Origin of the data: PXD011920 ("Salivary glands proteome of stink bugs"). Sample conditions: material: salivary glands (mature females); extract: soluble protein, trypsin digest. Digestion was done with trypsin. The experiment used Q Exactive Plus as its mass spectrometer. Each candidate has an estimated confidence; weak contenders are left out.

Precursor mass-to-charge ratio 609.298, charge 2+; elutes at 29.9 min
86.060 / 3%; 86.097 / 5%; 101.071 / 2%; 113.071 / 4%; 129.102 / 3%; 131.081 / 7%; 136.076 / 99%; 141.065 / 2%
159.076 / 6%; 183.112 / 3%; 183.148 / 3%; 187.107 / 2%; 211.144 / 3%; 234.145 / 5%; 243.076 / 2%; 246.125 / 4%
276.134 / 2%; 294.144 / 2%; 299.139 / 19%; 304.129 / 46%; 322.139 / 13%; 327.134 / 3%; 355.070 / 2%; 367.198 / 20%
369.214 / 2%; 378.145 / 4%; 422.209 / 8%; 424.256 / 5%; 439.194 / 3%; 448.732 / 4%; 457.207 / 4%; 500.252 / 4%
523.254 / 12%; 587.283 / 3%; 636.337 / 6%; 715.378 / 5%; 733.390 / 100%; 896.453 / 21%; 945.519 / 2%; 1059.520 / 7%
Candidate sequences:
* GTYYPLTGMSK [very high, 99%]
Modifications: none
Elemental formula: C55H84N12O17S
Monoisotopic mass: 1216.5798 Da
Matched intensity: 91%
Bond coverage: 7 of 10
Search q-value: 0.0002
Stretches of unproven order: G1-T2, G8-M9, S10-K11
Peak annotations:
86.060 / 3% [?]; 86.097 / 5% [Imm-L/I]; 101.071 / 2% [?]; 113.071 / 4% [?]; 129.102 / 3% [y1-H2O+]; 131.081 / 7% [a2+]; 136.076 / 99% [Imm-Y]; 141.065 / 2% [b2-H2O+]
159.076 / 6% [b2+]; 183.112 / 3% [?]; 183.148 / 3% [internal PL-CO]; 187.107 / 2% [?]; 211.144 / 3% [internal PL]; 234.145 / 5% [y2+]; 243.076 / 2% [?]; 246.125 / 4% [?]
276.134 / 2% [?]; 294.144 / 2% [a3+]; 299.139 / 19% [internal YY-CO]; 304.129 / 46% [b3-H2O+]; 322.139 / 13% [b3+]; 327.134 / 3% [internal YY]; 355.070 / 2% [?]; 367.198 / 20% [y7++]
369.214 / 2% [internal PLTG]; 378.145 / 4% [?]; 422.209 / 8% [y4+]; 424.256 / 5% [?]; 439.194 / 3% [?]; 448.732 / 4% [y8++]; 457.207 / 4% [?]; 500.252 / 4% [internal PLTGM]
523.254 / 12% [y5+]; 587.283 / 3% [internal PLTGMS]; 636.337 / 6% [y6+]; 715.378 / 5% [y7-H2O+]; 733.390 / 100% [y7+]; 896.453 / 21% [y8+]; 945.519 / 2% [?]; 1059.520 / 7% [y9+]